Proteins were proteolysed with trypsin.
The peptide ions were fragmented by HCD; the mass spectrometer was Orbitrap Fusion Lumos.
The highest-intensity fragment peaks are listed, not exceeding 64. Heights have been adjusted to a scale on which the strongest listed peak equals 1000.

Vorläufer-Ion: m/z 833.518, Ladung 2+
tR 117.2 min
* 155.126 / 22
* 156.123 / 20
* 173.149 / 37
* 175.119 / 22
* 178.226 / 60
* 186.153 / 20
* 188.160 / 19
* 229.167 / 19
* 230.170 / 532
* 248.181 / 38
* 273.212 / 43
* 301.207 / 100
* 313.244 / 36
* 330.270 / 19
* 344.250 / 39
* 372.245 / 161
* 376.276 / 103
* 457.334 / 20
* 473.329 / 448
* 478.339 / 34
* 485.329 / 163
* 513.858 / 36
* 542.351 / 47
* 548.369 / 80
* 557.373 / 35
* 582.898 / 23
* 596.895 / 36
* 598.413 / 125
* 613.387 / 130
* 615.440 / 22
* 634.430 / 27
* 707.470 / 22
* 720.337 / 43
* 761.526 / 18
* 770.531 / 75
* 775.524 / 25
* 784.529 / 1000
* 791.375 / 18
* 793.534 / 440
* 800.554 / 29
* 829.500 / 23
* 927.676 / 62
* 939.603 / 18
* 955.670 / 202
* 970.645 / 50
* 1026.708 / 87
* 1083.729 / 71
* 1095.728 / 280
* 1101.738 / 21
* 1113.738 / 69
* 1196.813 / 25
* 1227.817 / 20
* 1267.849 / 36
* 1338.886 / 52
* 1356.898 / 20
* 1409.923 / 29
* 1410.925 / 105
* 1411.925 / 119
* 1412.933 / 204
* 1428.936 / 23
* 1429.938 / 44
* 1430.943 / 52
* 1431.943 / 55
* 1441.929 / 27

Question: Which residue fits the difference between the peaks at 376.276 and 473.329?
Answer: The distance between the peaks is 97.053, which fits the residue mass of proline (P), 97.053.

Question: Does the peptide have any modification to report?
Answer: Yes, it bears a TMT 6/10/11-plex tag on the N-terminus, a TMT 6/10/11-plex tag on K5, phosphorylation on S7 and a TMT 6/10/11-plex tag on K9.

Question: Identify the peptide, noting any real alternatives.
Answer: [+229.1629]-AAILK[+229.1629]AS[+79.9663]PK[+229.1629] [high, 99%]

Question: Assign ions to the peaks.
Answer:
* 230.170 = cleaved tag
* 273.212 = a1
* 301.207 = b1
* 344.250 = a2
* 372.245 = b2
* 376.276 = y1
* 457.334 = a3
* 473.329 = y2
* 478.339 = b5^2
* 485.329 = b3
* 513.858 = b6^2
* 542.351 = y3-H3PO4
* 548.369 = b7-H3PO4^2
* 596.895 = b8-H3PO4^2
* 598.413 = b4
* 613.387 = y4-H3PO4
* 634.430 = y8-H3PO4^2
* 784.529 = precursor-H3PO4^2
* 927.676 = a5
* 955.670 = b5
* 970.645 = y5-H3PO4
* 1026.708 = b6
* 1083.729 = y6-H3PO4
* 1095.728 = b7-H3PO4
* 1196.813 = y7-H3PO4
* 1267.849 = y8-H3PO4

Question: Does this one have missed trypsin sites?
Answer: The enzyme failed to cut after K5, giving a count of 1.

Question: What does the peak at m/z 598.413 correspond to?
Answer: The annotation at m/z 598.413 is b4, which stands for the first 4 residues (AAIL), charge 1+.

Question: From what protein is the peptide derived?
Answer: Large ribosomal subunit protein eL14 (Rpl14, Q9CR57), residues 133 to 141 (not unique: other genes encoding it, 1).